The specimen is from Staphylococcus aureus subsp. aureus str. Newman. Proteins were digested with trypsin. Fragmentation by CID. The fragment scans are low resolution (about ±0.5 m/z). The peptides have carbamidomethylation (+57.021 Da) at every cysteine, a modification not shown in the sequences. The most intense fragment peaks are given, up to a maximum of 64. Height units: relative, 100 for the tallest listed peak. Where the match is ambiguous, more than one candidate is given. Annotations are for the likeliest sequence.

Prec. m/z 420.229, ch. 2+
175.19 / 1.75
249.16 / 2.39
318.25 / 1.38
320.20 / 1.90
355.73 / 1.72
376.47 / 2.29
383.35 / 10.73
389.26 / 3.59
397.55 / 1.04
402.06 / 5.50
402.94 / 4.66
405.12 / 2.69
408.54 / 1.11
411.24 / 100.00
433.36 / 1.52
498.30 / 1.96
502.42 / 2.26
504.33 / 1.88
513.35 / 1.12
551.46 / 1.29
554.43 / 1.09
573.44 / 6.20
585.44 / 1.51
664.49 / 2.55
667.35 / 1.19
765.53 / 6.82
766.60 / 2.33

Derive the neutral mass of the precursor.
The m/z less the proton mass (1.00728), all multiplied by 2, is 838.443 Da.

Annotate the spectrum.
389.26 (y3), 502.42 (y4), 573.44 (y5), 249.16 (b2-H2O), 411.24 (prec-H2O(2+))

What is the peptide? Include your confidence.
EHALAYK[+8.0142]
Match confidence: 99%

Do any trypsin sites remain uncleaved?
It has none.

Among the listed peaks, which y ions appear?
y3, y4 and y5.

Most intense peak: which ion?
The annotation at m/z 411.24 is prec-H2O(2+), which stands for the whole peptide after loss of water.